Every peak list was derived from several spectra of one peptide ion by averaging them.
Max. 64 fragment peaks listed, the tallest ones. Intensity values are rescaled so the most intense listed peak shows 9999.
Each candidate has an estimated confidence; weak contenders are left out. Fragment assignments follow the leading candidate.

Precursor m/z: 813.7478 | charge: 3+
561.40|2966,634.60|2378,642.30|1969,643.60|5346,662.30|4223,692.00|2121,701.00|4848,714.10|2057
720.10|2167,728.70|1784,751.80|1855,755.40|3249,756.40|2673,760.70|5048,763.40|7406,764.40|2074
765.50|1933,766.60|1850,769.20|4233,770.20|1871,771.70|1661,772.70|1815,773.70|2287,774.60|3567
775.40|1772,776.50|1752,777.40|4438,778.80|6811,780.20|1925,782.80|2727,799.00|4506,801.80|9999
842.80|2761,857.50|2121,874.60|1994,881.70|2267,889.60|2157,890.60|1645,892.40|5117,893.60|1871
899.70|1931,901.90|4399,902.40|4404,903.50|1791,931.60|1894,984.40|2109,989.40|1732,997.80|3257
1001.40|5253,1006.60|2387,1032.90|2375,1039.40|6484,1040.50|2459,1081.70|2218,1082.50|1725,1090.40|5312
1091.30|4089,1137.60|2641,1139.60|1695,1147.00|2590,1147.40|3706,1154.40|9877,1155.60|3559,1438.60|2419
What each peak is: 1154.40 [y10]; 763.40 [y7]; 1039.40 [y9]; 643.60 [b12(2+)]; 1090.40 [b20(2+)]; 1001.40 [b9]; 892.40 [y8]; 701.00 [b13(2+)]; 902.40 [b8]; 769.20 [y14(2+)]; 662.30 [y6]; 1147.40 [b21(2+)]; 774.60 [b14(2+)]; 1155.60 [y10+i]; 997.80 [b18(2+)]; 755.40 [b7]; 561.40 [y5]; 842.80 [y15(2+)]; 1438.60 [y13]; 634.60 [y11(2+) or b12-H2O(2+)]; 1032.90 [b19(2+)]; 1081.70 [b20-H2O(2+)]; 720.10 [y13(2+)]; 889.60 [b16(2+)]; 764.40 [y7+i]; 642.30 [b6]; 899.70 [y16(2+)]; 893.60 [y8+i]; 903.50 [b8+i]
Rank 1: KEPSSILFVGNLDFETTDADLK
Certainty: very strong
Modified residues: none | Matched intensity: 53% | Bond coverage: 14 of 21

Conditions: The sample under study is from Schizosaccharomyces pombe. Ion dissociation was performed by CID. Low-resolution MS/MS; allow 0.5 m/z on fragment masses.